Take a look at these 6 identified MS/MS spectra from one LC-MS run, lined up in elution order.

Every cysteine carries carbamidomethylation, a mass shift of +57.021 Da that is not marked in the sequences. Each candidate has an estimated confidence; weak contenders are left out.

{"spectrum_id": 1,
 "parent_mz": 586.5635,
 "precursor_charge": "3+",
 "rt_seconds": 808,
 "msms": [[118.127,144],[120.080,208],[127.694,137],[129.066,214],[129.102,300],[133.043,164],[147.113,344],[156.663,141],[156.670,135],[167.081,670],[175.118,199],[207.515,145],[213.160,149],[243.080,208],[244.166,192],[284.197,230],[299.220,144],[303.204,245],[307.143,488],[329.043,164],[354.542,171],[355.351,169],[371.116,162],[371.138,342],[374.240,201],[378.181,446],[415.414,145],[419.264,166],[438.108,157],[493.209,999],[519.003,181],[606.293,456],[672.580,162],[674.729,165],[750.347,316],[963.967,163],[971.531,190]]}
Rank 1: EMQCAGTDDGSIDACK (very likely, 90%)
Chemical formula: C66H108N20O30S3 | Precursor error: -0.9 ppm | Stretches of unproven order: E1-D9, G10-S11
Marked peaks: y1 at 147.113 | y2 at 307.143 | y3 at 378.181 | y4 at 493.209 | y5 at 606.293 | y7 at 750.347 | y1-H2O at 129.102 | b2-H2O at 243.080 | b3-H2O at 371.138 | imm(C(cam)) at 133.043

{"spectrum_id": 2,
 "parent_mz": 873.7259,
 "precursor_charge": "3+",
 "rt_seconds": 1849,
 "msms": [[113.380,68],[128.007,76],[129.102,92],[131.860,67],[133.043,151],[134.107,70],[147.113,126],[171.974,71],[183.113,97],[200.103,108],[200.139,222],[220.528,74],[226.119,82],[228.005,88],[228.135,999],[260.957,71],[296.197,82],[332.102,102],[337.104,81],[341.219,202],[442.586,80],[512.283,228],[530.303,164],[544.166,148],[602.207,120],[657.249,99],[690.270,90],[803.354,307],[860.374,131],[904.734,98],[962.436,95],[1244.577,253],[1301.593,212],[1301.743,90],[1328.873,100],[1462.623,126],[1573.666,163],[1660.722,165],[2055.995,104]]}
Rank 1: INICGNMGVAQCGPSSAVCMHDLK (very likely, 90%)
Chemical formula: C105H175N33O35S5 | Precursor error: +1.0 ppm | Stretches of unproven order: I1-N2, C4-M7, A10-C12, P14-M20, H21-L23
Marked peaks: y1 at 147.113 | y4 at 512.283 | y11 at 1244.577 | y12 at 1301.593 | y15 at 1660.722 | b2 at 228.135 | b3 at 341.219 | b7 at 803.354 | b8 at 860.374 | y1-H2O at 129.102 | a2 at 200.139 | int AQ at 200.103 | int CGN at 332.102 | int CMHD at 544.166 | imm(C(cam)) at 133.043

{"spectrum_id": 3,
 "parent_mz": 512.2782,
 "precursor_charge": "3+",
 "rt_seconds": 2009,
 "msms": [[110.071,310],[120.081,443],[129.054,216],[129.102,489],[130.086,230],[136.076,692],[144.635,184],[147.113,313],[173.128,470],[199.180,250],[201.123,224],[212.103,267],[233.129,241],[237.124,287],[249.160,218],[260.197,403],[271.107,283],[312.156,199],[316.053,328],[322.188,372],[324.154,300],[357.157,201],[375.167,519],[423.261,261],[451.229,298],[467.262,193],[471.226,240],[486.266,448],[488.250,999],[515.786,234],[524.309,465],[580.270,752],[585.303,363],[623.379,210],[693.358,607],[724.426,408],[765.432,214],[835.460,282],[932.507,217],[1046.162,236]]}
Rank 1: NPYLPPETVTYLK (near certain, 99%)
Chemical formula: C73H111N15O21 | Precursor error: +3.2 ppm | Stretches of unproven order: N1-P2, P6-E7
Marked peaks: y1 at 147.113 | y2 at 260.197 | y3 at 423.261 | y4 at 524.309 | y5 at 623.379 | y6 at 724.426 | b2 at 212.103 | b3 at 375.167 | b4 at 488.250 | b5 at 585.303 | y1-H2O at 129.102 | y1-NH3 at 130.086 | y7-H2O at 835.460 | y8-H2O at 932.507 | b3-H2O at 357.157 | b4-NH3 at 471.226 | int TV-CO at 173.128 | int TV at 201.123 | int PPE at 324.154 | imm(Y) at 136.076

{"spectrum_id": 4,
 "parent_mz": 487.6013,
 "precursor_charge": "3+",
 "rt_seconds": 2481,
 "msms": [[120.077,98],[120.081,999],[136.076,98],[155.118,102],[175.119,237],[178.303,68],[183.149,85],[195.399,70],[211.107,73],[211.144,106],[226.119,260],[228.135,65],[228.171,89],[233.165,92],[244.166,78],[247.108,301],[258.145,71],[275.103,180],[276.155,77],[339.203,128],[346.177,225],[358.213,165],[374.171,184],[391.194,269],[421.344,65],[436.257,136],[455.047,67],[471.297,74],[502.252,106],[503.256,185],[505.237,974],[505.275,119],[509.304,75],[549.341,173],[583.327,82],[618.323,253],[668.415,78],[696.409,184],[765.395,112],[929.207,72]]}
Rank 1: IPQPLFFINSER (near certain, 99%)
Chemical formula: C69H105N17O18 | Precursor error: -0.2 ppm | Stretches of unproven order: I1-P2, S10-E11
Marked peaks: y1 at 175.119 | y3 at 391.194 | y4 at 505.237 | y5 at 618.323 | y6 at 765.395 | b2 at 211.144 | b3 at 339.203 | b4 at 436.257 | b5 at 549.341 | b6 at 696.409 | y3-NH3 at 374.171 | a2 at 183.149 | a6 at 668.415 | int PQ at 226.119 | int IN at 228.135 | int PLF at 358.213 | int PQPLF at 583.327 | imm(F) at 120.081

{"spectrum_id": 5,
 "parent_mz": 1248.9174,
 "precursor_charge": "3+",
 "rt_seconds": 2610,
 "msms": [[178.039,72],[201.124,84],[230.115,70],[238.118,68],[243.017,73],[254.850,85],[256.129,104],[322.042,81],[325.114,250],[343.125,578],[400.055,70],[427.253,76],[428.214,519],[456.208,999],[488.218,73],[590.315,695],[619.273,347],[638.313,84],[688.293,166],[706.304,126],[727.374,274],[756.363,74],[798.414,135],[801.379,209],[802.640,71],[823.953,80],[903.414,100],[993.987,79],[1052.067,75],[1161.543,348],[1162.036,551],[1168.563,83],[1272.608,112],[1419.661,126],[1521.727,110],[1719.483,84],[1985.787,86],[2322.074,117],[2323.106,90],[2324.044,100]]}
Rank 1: (pyro)-QSSGLYSLSSMVTVPASTSETQTFTCNVAHPASSTK (very likely, 90%)
Chemical formula: C158H250N42O59S2 | Precursor error: +0.2 ppm | Stretches of unproven order: Q1-G4, L8-V14, P15-T23, T25-V28, P31-K36
Marked peaks: y6 at 590.315 | y7 at 727.374 | y8 at 798.414 | y12 at 1272.608 | y13 at 1419.661 | y22 at 2322.074 | y22^2 at 1161.543 | b4 at 343.125 | b5 at 456.208 | b6 at 619.273 | b7 at 706.304 | b4-H2O at 325.114 | b7-H2O at 688.293 | b8-H2O at 801.379 | a5 at 428.214 | int SL at 201.124 | int TQ at 230.115 | int PAS-H2O at 238.118 | int PAS at 256.129 | y22^2 13C at 1162.036

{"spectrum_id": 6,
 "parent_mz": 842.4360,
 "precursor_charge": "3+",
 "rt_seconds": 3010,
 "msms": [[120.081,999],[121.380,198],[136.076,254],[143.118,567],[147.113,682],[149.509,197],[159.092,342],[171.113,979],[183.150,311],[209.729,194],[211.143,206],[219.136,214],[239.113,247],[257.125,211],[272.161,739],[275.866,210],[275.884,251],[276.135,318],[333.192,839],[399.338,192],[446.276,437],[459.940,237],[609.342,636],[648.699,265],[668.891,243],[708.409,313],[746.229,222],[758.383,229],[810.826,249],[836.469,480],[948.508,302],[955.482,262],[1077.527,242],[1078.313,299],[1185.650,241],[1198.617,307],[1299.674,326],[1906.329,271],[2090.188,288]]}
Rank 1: GLTPLEGTQDTLTSFQQVYLWK (very likely, 90%)
Chemical formula: C116H177N27O36 | Precursor error: +0.5 ppm | Stretches of unproven order: G1-L2, P4-L12, S14-Q16
Marked peaks: y1 at 147.113 | y2 at 333.192 | y3 at 446.276 | y4 at 609.342 | y5 at 708.409 | y6 at 836.469 | y9 at 1198.617 | y10 at 1299.674 | b2 at 171.113 | b3 at 272.161 | a2 at 143.118 | int PL-CO at 183.150 | int PL at 211.143 | int QQ at 257.125 | int FQ at 276.135 | imm(F) at 120.081 | imm(Y) at 136.076 | imm(W) at 159.092

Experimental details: Proteolysis: trypsin. Mass spectrometer: Q Exactive.